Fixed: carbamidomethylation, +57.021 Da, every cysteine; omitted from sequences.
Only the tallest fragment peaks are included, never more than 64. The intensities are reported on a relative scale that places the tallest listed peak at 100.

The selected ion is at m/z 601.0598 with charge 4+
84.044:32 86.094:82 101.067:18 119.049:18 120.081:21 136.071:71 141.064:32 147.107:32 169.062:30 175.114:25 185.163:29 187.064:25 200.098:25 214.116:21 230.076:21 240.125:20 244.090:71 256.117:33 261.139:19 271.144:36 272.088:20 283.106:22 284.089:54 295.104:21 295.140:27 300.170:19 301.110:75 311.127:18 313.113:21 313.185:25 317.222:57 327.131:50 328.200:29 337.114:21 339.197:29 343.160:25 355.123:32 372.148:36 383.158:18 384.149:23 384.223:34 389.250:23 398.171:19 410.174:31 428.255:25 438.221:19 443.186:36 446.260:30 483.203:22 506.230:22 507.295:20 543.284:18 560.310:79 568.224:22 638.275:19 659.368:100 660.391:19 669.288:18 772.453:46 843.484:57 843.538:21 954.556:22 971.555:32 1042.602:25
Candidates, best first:
  ANDAAGDGTTTATVLAQAIVNEGLK (high)
Modified residues: none | Monoisotopic mass: 2400.2132 Da | Share of listed intensity explained: 52% | Cleavages seen: 11 of 24 | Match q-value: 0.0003
Fragment ions: 84.044 [E-H2O immonium] | 86.094 [L/I immonium] | 169.062 [b2-NH3] | 214.116 [int VN] | 230.076 [int ND] | 244.090 [int NE] | 283.106 [b3-H2O] | 284.089 [b3-NH3] | 301.110 [b3] | 313.185 [int LAQ] | 317.222 [y3] | 343.160 [int VNE] | 355.123 [b4-NH3] | 372.148 [b4] | 384.223 [int LAQA] | 428.255 [y4-H2O] | 443.186 [b5] | 446.260 [y4] | 543.284 [y5-NH3] | 560.310 [y5] | 659.368 [y6] | 772.453 [y7] | 843.484 [y8] | 971.555 [y9] | 1042.602 [y10]

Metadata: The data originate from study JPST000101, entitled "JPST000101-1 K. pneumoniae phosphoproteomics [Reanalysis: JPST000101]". Sample organism: Klebsiella pneumoniae. Sample conditions: extract: phosphopeptide enrichment. Peptides were produced with trypsin as the protease. The instrument in this experiment was TripleTOF 5600.